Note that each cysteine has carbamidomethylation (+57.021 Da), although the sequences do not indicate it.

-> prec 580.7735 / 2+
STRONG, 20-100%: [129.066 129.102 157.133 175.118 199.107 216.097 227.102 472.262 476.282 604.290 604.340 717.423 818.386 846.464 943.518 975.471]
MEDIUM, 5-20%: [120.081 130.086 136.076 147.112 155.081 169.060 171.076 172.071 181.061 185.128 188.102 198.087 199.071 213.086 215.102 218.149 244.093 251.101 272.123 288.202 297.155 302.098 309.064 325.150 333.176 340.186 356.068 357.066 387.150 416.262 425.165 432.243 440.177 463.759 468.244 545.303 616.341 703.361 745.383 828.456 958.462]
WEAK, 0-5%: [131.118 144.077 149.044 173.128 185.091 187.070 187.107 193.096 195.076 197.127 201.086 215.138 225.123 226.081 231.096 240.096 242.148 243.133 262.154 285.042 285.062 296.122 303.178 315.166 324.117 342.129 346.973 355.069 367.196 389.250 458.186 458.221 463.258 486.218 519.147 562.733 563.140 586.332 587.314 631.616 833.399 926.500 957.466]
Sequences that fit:
* EGGVDVGDVDAK	0.99
Modifications: none; Monoisotopic mass: 1159.5357 Da; Bonds covered: 9 of 11; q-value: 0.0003; Protein: ATP-citrate synthase (ACLY, P53396); Peptide ends: one end was not made by the enzyme; Order not shown by the fragments: E1-G2, G7-D8
Matched peaks: y1-H2O = 129.102, y1-NH3 = 130.086, y1 = 147.112, b2-H2O = 169.060, b2 = 187.070, a3 = 216.097, y2 = 218.149, b3-H2O = 226.081, b3 = 244.093, y3-H2O = 315.166, b4-H2O = 325.150, y3 = 333.176, y4 = 432.243, b5-H2O = 440.177, b5 = 458.186, y6 = 604.290, y7 = 703.361, y8 = 818.386

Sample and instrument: Material from Homo sapiens was analysed. Sample details: strain: hTERT ipn02.3 2lambda Schwann cell line; material: cultured Schwann cells; genotype: NF2 knockout; clone: NF2 knockout clone 3; medium: DMEM with 10% fetal bovine serum; extract: multiplexed kinase inhibitor bead (MIB) enrichment. For digestion, trypsin was used. Instrument used: Q Exactive HF. Fragmentation used: HCD.